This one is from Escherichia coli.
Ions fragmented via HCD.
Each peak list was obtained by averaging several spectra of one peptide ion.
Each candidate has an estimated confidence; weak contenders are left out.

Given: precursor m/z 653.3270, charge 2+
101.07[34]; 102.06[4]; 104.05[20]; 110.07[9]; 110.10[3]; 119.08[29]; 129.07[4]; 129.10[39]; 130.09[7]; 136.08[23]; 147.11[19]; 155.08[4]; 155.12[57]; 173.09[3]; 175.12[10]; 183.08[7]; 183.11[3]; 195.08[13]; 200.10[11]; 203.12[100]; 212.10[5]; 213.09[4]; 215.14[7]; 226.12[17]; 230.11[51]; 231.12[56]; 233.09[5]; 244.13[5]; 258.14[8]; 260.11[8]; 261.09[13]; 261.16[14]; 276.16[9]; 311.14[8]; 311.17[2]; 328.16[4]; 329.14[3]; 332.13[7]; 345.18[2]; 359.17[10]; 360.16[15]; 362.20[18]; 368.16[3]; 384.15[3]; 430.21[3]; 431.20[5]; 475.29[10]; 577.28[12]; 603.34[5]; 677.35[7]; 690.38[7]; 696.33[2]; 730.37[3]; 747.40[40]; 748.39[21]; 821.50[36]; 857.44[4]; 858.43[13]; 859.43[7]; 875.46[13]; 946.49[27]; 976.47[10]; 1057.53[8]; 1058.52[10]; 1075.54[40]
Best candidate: VMQ[Deamidated]AQGSQLTNK
Posterior probability: 99%
Modified residues: deamidation on Q3; Elemental formula: C53H92N16O20S; Bonds covered: 10 of 11; Source protein: Serine hydroxymethyltransferase (glyA, P0A825); Residues: 43-54
Peak annotations:
a2 203.12
b2 231.12
y10 1075.54
y7 747.40
y1-H2O 129.10
imm. Q 101.07
y9 946.49
y7+i 748.39
imm. M 104.05
y1 147.11
y3 362.20
b3 360.16
y2 261.16
int. MQ[Deamidated] 261.09
y8 875.46
y8-NH3 858.43
int. AQ 200.10
y10-NH3 1058.52
y4 475.29
y10-H2O 1057.53
y8-NH3+i 859.43
y1-NH3 130.09
int. LT 215.14
int. MQ[Deamidated]A 332.13
y6 690.38
y5 603.34
b4 431.20
int. MQ[Deamidated]-CO 233.09
y2-NH3 244.13
y8-H2O 857.44
int. Q[Deamidated]AQ 329.14
y7-NH3 730.37
y3-NH3 345.18